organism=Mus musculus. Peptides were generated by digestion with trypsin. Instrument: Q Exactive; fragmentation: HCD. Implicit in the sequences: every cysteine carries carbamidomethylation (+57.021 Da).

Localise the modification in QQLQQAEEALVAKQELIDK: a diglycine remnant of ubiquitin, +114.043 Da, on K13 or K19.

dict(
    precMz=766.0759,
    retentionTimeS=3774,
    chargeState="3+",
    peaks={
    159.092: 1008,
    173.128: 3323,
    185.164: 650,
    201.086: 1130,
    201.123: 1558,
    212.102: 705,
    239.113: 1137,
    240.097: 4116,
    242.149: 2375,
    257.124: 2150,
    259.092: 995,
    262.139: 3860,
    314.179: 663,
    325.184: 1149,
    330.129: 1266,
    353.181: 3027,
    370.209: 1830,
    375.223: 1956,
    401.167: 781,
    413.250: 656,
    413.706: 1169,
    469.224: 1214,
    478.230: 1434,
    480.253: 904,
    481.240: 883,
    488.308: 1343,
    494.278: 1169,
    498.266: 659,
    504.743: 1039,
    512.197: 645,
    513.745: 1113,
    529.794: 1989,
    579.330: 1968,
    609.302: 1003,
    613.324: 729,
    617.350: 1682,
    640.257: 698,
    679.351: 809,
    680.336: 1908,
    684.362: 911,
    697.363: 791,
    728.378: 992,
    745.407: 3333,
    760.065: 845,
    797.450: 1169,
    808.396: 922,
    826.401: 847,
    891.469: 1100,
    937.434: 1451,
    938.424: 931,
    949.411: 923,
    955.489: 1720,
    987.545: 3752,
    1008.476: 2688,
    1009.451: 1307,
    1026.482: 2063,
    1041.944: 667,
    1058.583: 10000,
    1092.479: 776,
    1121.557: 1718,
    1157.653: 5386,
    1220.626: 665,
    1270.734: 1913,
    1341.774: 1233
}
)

The site is K13, that is, QQLQQAEEALVAK[GG]QELIDK. Localization to K13 is in line with y2 at 262.139, y3 at 375.223 and y6 at 745.407; localization to K19 is not.

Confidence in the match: confident
Peaks accounted for: 262.14 y2, 375.22 y3, 488.31 y4, 617.35 y5, 745.41 y6, 987.55 y7, 494.28 y7^2+, 1058.58 y8, 529.79 y8^2+, 1157.65 y9, 579.33 y9^2+, 1270.73 y10, 1341.77 y11, 257.12 b2, 370.21 b3, 498.27 b4, 697.36 b6, 826.40 b7, 1026.48 b9, 728.38 y6-NH3, 891.47 y15-NH3^2+, 955.49 y16-NH3^2+, 239.11 b2-H2O, 240.10 b2-NH3, 353.18 b3-NH3, 480.25 b4-H2O, 481.24 b4-NH3, 609.30 b5-NH3, 679.35 b6-H2O, 680.34 b6-NH3, 808.40 b7-H2O, 937.43 b8-H2O, 938.42 b8-NH3, 1008.48 b9-H2O, 1009.45 b9-NH3, 1121.56 b10-H2O, 1220.63 b11-H2O, 760.07 precursor-H2O^3+, 201.09 internal-AE, 242.15 internal-QL, 259.09 internal-EE, 314.18 internal-AK[GG], 330.13 internal-AEE, 401.17 internal-AEEA, 413.25 internal-VAK[GG]